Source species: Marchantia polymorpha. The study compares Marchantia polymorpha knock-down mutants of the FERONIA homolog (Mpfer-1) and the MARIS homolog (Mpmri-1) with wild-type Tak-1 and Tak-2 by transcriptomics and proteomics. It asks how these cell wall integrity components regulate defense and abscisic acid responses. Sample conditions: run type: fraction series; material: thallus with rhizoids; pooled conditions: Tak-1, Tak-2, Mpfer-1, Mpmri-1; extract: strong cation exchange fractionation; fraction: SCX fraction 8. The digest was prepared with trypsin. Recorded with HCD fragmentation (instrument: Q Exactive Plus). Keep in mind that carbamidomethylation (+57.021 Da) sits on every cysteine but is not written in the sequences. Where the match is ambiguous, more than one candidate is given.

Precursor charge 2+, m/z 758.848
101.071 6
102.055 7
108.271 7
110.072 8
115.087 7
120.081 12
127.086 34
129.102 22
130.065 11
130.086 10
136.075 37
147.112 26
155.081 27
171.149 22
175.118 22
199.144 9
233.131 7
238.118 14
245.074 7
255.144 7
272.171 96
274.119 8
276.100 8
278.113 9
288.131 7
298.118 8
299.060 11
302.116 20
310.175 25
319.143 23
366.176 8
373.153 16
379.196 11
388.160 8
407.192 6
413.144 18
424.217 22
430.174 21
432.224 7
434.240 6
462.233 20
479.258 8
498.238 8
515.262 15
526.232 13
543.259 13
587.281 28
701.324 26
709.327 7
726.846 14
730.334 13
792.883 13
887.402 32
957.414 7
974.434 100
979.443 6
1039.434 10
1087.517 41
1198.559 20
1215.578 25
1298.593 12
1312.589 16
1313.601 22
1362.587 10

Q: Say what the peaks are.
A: 101.071 is Q immonium | 127.086 is a2 | 129.102 is y1-H2O | 130.086 is y1-NH3 | 136.075 is Y immonium | 147.112 is y1 | 155.081 is b2 | 238.118 is b3-CH4SO | 274.119 is a3 | 276.100 is int(M(+15.99)Q) | 278.113 is int(NY) | 302.116 is b3 | 310.175 is y2 | 366.176 is b4-CH4SO | 373.153 is int(PM(+15.99)Q) | 388.160 is int(SWN) | 407.192 is y3-NH3 | 413.144 is b4-NH3 | 424.217 is y3 | 430.174 is b4 | 479.258 is b5-CH4SO | 515.262 is a5 | 526.232 is b5-NH3 | 543.259 is b5 | 587.281 is y4 | 701.324 is y5 | 726.846 is p-CH4SO^2 | 730.334 is y11^2 | 887.402 is y6 | 957.414 is y7-NH3 | 974.434 is y7 | 1087.517 is y8 | 1198.559 is y9-NH3 | 1215.578 is y9

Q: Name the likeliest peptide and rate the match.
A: GPM(+15.99)QLSWNYNYK
Est. probability: 99%